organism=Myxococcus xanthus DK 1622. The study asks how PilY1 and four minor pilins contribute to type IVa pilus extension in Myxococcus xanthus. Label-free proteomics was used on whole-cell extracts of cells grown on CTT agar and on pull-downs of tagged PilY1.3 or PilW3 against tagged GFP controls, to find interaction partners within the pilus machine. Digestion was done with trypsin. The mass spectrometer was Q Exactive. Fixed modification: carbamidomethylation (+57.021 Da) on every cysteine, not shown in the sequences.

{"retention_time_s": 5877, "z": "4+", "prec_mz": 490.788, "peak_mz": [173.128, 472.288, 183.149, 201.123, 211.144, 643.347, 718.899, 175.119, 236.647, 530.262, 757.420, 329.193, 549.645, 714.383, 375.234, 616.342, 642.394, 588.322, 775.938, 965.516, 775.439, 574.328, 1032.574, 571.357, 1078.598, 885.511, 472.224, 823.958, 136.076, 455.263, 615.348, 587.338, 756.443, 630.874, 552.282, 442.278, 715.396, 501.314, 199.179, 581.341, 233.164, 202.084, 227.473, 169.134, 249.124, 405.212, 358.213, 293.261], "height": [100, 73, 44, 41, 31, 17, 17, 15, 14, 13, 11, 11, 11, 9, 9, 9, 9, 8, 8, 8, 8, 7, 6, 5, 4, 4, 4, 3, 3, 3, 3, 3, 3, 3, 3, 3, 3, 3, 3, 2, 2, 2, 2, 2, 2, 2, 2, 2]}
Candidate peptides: {"SLLPLFEKFKDAVPSIR": "confident"}
PTMs: none
Backbone bonds with an ion: 12 of 16
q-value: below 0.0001
From protein: Medium-chain fatty acid--CoA ligase (alkK, Q1CYM5)
Protein's organism: Myxococcus xanthus
Order taken from the database: S1-L2, F6-K8, S15-I16
Explained peaks: a2 173.128 | y4 472.288 | LP-CO internal 183.149 | b2 201.123 | LP internal 211.144 | y12 2+ 718.899 | y1 175.119 | y4 2+ 236.647 | y7 757.420 | y14 3+ 549.645 | y3 375.234 | y6 642.394 | y13 2+ isotope 775.938 | y13 2+ 775.439 | y9 1032.574 | y5 571.357 | y8 885.511 | y4-NH3 455.263 | PLFEK internal 615.348 | y15 3+ 587.338 | FEKF internal 552.282 | FEK internal 405.212 | PLF internal 358.213